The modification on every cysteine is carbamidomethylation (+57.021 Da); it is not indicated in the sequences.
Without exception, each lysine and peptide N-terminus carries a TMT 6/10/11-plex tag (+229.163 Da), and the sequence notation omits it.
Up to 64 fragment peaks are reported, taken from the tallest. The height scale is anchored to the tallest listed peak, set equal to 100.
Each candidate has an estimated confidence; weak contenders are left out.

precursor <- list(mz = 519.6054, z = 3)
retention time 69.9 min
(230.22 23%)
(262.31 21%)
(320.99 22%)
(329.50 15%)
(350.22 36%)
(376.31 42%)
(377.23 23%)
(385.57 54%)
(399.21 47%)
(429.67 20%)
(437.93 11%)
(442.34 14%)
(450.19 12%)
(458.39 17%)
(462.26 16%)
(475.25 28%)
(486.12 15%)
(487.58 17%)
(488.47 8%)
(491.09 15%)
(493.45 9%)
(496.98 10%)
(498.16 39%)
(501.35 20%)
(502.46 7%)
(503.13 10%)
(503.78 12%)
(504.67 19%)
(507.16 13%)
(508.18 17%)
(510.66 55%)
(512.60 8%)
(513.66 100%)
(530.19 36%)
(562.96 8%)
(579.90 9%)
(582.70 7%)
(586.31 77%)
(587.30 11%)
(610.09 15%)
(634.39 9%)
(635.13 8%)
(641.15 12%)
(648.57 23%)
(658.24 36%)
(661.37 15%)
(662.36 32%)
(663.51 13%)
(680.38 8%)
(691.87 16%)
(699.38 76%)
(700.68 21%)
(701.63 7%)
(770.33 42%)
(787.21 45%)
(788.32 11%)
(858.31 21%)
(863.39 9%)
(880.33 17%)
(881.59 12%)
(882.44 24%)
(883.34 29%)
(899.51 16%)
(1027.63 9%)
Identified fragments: 513.66 precursor-H2O+++, 586.31 b_3, 699.38 b_4, 399.21 y_3, 787.21 y_6, 770.33 b_5, 658.24 y_5, 530.19 y_4, 648.57 b_9++, 858.31 y_7, 429.67 y_7++, 899.51 b_6, 691.87 b_10++, 486.12 y_8++, 450.19 b_6++, 788.32 y_6 iso1, 587.30 b_3 iso1, 579.90 b_8++, 1027.63 b_7
Call: VEQLAEQMHSR
Reliability: 0.99
Lower-ranked matches: none in contention
Mods: only the fixed ones
Elemental formula: C62[13C]4H110N19[15N]O21S
Precursor error: -2.3 ppm
Share of listed intensity explained: 43%
Protein match: RNA helicase (PAPYR_2619, A0ABQ8UPS0)
Neutral mass: 1555.794 Da

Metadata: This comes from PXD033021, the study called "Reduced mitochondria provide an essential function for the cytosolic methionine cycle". Organism of origin: Paratrimastix pyriformis. Experimental condition: material: cells; tmt channels: differential centrifugation subcellular fractions (LOPIT). Protease used: trypsin. These are CID spectra acquired on Orbitrap Fusion. MS2 resolution: low (0.5 m/z tolerance).